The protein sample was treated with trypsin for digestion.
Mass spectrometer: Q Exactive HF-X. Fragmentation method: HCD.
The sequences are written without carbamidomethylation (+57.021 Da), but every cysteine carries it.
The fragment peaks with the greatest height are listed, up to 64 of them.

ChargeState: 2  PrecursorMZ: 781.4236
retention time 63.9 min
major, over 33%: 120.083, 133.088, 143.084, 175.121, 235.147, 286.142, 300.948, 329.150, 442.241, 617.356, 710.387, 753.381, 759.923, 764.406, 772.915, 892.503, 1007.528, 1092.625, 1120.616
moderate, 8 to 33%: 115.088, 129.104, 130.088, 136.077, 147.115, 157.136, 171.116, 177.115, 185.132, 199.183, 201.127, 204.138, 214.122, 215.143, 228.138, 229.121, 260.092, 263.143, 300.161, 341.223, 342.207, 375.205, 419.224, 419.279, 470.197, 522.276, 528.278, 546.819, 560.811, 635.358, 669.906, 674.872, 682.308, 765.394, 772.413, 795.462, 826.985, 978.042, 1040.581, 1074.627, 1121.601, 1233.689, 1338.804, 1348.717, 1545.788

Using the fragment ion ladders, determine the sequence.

The neutral mass of the precursor (m/z 781.4236, 2+) is 1560.833 Da.

The y series goes from the C-terminus, and its starting value is water plus a proton (19.018):
y1 175.121: +156.103 = R
y3 375.205: +200.084 = a gap consistent with A + E
y4 522.276: +147.071 = F
y5 635.358: +113.082 = L/I
y6 764.406: +129.048 = E
y7 892.503: +128.097 = K
y8 1007.528: +115.025 = D
y9 1120.616: +113.088 = L/I
y10 1233.689: +113.073 = L/I
y11 1348.717: +115.028 = D
Final y -> MH+: 213.12 = a gap consistent with G + R, or N + V

b ions read from the N-terminal end; the starting point is a proton (1.007):
b? 143.084: +142.077 = possibly A + A
b? 214.122: +71.038 = A
b? 329.150: +115.028 = D
b? 442.241: +113.091 = L/I
b? 1040.581: +598.340 = unidentified residues

From these steps alone: <gap 142.077>ADLLDKELF<gap 200.084>R. Mass does not tell L from I, so L stands for either.

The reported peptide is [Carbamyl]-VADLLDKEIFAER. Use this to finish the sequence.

The gap of 142.077 is [Carbamyl]-V, calculated 142.074.
The gap of 200.084 is AE, calculated 200.080.
Whole peptide: calculated 1560.815 Da, measured 1560.833.

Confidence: 0.90
Assignments:
115.088  a1
120.083  imm F
143.084  b1
175.121  y1
201.127  DL-CO internal
214.122  b2
229.121  DL internal
300.161  ADL internal
329.150  b3
342.207  DLL internal
375.205  y3
442.241  b4
522.276  y4
560.811  y9²⁺
617.356  y10²⁺
635.358  y5
674.872  y11²⁺
710.387  y12²⁺
764.406  y6
772.413  precursor-H2O²⁺
772.915  precursor-NH3²⁺
892.503  y7
1007.528  y8
1040.581  b9
1120.616  y9
1233.689  y10
1348.717  y11